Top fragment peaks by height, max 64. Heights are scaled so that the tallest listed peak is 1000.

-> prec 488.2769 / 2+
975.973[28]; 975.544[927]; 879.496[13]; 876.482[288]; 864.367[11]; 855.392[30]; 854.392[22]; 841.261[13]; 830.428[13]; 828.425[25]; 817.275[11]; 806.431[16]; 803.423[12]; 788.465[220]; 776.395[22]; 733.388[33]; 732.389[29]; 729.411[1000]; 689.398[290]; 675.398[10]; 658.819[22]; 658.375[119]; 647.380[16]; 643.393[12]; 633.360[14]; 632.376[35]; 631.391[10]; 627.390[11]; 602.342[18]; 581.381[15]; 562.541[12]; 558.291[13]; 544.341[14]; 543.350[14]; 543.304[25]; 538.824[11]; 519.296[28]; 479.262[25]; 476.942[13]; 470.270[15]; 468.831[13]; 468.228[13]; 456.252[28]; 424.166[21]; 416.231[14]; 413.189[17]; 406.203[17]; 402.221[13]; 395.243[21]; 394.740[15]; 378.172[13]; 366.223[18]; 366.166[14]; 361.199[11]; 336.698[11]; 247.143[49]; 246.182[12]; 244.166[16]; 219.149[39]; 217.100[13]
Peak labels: 219.149: a2 | 244.166: y2 | 247.143: b2 | 543.350: y4 | 658.375: y5 | 729.411: y6 | 732.389: b6 | 876.482: y7 | 975.544: precursor
Sequences that fit: {"VFADK[Carboxymethyl]LPK": 0.60}
Precursor neutral mass: 974.539 Da

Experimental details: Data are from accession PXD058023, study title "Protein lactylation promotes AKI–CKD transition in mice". Organism of origin: Mus musculus. Conditions of this sample: material: kidney. The digest was prepared with trypsin. The data come from timsTOF Pro. Note that fragments of known charge are reported as if singly charged.